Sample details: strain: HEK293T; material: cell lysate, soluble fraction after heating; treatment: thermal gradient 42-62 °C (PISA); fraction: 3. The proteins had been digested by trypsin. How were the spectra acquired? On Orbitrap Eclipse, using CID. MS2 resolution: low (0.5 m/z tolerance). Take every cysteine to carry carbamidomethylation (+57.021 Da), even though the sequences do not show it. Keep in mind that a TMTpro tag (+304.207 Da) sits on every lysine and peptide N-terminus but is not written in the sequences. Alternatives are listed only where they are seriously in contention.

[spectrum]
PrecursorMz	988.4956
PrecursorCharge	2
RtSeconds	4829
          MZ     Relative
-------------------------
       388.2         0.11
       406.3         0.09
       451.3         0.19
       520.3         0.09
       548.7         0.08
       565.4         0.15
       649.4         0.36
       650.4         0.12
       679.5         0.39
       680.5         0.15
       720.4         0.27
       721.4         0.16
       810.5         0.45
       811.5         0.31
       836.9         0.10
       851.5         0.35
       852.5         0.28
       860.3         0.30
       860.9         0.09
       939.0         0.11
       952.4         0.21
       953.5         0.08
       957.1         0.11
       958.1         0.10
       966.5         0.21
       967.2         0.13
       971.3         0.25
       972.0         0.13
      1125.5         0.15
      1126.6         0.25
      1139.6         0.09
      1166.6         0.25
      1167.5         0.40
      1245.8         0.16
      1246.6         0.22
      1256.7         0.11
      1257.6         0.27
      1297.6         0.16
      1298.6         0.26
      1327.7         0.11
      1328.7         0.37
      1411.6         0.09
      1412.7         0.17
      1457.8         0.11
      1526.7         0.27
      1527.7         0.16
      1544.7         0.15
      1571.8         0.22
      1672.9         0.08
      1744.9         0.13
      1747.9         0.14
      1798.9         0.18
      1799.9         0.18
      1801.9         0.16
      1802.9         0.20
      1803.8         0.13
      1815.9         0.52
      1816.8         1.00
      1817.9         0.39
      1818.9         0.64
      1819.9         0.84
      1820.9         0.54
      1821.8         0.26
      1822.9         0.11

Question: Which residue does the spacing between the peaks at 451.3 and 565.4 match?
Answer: Gap 114.1: asparagine (N), residue mass 114.0.

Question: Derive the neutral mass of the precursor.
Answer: In daltons, 1974.977, from (m/z − 1.00728) × 2.

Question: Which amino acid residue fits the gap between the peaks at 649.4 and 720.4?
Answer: Delta = 71.0; match: alanine (A) (residue mass 71.0).

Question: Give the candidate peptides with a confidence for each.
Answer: TNEAMEWMNNK 99%

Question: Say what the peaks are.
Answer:
y4: 810.5
y3: 679.5
b3: 649.4
b5: 851.5
b4: 720.4
b7: 1166.6
y1: 451.3
b8: 1297.6
b4 isotope: 721.4
y6: 1125.5
y2: 565.4
y3 isotope: 680.5
b3 isotope: 650.4
y7: 1256.7
y8: 1327.7
b1: 406.3
b2: 520.3
b9: 1411.6